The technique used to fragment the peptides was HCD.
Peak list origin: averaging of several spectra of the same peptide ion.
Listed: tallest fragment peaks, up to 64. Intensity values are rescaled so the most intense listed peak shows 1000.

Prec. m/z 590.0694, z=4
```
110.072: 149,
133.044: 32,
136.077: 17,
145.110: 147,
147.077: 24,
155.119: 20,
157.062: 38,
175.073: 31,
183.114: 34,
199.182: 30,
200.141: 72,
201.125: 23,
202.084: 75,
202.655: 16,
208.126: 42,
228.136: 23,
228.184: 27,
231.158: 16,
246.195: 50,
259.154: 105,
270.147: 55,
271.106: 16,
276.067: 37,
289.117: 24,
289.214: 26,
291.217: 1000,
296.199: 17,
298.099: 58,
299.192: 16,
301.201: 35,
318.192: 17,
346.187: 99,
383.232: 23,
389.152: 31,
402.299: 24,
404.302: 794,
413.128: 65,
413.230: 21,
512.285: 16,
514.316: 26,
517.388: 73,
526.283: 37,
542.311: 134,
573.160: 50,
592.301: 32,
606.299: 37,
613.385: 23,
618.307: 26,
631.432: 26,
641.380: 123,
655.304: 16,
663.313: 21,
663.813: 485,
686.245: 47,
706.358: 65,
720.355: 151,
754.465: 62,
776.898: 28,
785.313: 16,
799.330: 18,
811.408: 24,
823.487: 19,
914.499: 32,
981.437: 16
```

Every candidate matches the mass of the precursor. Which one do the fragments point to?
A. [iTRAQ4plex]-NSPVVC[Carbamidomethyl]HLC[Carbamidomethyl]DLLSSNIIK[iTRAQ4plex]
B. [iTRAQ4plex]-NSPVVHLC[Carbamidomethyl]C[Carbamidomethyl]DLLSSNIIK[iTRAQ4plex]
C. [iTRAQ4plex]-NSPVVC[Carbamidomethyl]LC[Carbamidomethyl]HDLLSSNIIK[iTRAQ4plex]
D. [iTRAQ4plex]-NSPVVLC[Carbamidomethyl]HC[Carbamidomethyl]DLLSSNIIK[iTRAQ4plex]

D, i.e. [iTRAQ4plex]-NSPVVLC[Carbamidomethyl]HC[Carbamidomethyl]DLLSSNIIK[iTRAQ4plex]. Matched ions (b and y): 14 for A, 14 for B, 14 for C and 16 for D.

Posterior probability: 0.99
Fragment assignments: y1 = 291.217, y2 = 404.302, y2^2 = 202.655, y3 = 517.388, y4 = 631.432, b1 = 259.154, b2 = 346.187, b4 = 542.311, b5 = 641.380, b6 = 754.465, b7 = 914.499, b8^2 = 526.283, b9^2 = 606.299, b10^2 = 663.813, b11^2 = 720.355, b12^2 = 776.898, b10-NH3^2 = 655.304, b13-H2O^2 = 811.408, a1 = 231.158, a2 = 318.192, a4 = 514.316, a5 = 613.385, internal-SS-CO = 147.077, internal-SS-H2O = 157.062, internal-SS = 175.073, internal-LS-H2O = 183.114, internal-NI-CO = 200.141, internal-LS = 201.125, internal-SN = 202.084, internal-NI = 228.136, internal-SSN-H2O = 271.106, internal-C[Carbamidomethyl]D = 276.067, internal-SSN = 289.117, internal-PVV = 296.199, internal-C[Carbamidomethyl]H = 298.099, internal-SPVV = 383.232, internal-C[Carbamidomethyl]DL = 389.152, internal-HC[Carbamidomethyl]D = 413.128, internal-C[Carbamidomethyl]HC[Carbamidomethyl]D = 573.160, Imm-H = 110.072, Imm-C(cam) = 133.044, whole tag = 145.110